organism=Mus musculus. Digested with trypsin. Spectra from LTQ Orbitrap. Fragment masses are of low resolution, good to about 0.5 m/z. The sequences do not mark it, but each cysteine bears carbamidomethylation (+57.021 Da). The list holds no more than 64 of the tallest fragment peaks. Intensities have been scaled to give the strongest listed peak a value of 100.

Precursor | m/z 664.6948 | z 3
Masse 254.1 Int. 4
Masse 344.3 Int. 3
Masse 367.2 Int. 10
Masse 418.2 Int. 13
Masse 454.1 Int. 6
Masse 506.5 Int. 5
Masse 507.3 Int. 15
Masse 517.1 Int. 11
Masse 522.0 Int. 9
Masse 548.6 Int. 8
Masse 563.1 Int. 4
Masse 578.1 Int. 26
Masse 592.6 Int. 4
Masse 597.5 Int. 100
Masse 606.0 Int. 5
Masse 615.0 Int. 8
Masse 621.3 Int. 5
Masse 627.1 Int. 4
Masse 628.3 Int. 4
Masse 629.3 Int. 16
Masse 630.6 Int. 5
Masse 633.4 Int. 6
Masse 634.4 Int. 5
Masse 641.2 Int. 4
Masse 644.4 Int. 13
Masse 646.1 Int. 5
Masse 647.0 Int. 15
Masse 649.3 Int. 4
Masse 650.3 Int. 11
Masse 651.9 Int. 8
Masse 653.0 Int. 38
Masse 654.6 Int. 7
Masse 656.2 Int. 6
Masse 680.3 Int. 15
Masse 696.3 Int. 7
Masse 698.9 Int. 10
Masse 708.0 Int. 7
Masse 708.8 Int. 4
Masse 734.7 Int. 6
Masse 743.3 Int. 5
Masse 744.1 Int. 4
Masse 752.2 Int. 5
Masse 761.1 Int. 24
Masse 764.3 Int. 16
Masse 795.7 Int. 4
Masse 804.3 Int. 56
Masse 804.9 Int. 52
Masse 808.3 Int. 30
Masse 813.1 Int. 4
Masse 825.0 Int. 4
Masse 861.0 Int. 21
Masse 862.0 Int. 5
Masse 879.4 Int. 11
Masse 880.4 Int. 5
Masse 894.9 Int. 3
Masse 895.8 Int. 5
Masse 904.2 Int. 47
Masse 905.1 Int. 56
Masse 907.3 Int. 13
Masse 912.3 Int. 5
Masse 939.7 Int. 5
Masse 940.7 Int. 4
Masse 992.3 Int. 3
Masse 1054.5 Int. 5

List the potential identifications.
LASLSEK[Label:13C(6)]PPAIDWAYYR[Label:13C(6)], very strong, 99%

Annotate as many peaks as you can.
m/z 804.3: y13++
m/z 904.2: y15++
m/z 578.1: y4
m/z 761.1: y12++
m/z 861.0: y14++
m/z 764.3: y5
m/z 629.3: y10++
m/z 507.3: y3
m/z 879.4: y6
m/z 698.9: b13-H2O++
m/z 367.2: b4-H2O
m/z 548.6: b11-H2O++
m/z 615.0: b12++
m/z 708.0: b13++
m/z 696.3: y11++
m/z 743.3: b14++
m/z 880.4: y6 M+1
m/z 825.0: b15++
m/z 992.3: y7
m/z 344.3: y2

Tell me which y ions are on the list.
y2, y3, y4, y5, y6, y7, y10, y11, y12, y13, y14 and y15.

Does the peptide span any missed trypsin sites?
Zero.

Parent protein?
ATP synthase peripheral stalk subunit d, mitochondrial (Atp5pd, Q9DCX2), residues 42 to 58.

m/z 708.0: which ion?
The ion observed at m/z 708.0 is b13++. It represents the first 13 residues (LASLSEKPPAIDW), charge 2+.